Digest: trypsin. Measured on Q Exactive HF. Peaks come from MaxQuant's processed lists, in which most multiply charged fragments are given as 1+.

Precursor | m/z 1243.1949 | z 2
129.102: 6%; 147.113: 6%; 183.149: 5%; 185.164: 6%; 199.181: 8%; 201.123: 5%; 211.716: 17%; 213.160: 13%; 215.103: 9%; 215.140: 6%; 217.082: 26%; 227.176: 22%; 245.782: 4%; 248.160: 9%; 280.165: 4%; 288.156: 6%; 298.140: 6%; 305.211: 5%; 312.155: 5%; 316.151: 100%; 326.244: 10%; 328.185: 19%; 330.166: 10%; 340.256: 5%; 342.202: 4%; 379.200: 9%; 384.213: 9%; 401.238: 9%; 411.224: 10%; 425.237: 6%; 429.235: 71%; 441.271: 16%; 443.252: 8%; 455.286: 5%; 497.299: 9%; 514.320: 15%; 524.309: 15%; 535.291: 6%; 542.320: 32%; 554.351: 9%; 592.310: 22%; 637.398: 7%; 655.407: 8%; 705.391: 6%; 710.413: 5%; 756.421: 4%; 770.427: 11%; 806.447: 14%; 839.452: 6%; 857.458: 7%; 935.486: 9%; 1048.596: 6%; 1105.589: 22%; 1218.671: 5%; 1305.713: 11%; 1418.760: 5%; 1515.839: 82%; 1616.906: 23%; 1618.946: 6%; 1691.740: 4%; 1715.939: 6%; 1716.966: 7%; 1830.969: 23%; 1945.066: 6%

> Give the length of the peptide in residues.
The peptide has 24 residues.

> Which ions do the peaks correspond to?
y1-H2O at 129.10 | y1 at 147.11 | int VL-CO at 185.16 | int LL-CO at 199.18 | int VT at 201.12 | int VL at 213.16 | int DV at 215.10 | int TL at 215.14 | b2 at 217.08 | int LL at 227.18 | y2 at 248.16 | a3 at 288.16 | b3-H2O at 298.14 | b3 at 316.15 | int VLL at 326.24 | int DVL at 328.19 | int LLL at 340.26 | int LLD at 342.20 | y3 at 379.20 | a4 at 401.24 | b4-H2O at 411.22 | b4 at 429.24 | int DVLL at 441.27 | int LLLD at 455.29 | a5 at 514.32 | b5-H2O at 524.31 | y5 at 535.29 | b5 at 542.32 | y6 at 592.31 | b6-H2O at 637.40 | b6 at 655.41 | y7 at 705.39 | b7 at 770.43 | y8 at 806.45 | y9 at 935.49 | y11 at 1105.59 | y12 at 1218.67 | y13 at 1305.71 | y15 at 1515.84 | y16 at 1616.91 | y17 at 1715.94 | y18 at 1830.97

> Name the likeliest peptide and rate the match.
TDVLLLDVTPLSLGIETLGGVMTK
Conf.: 0.99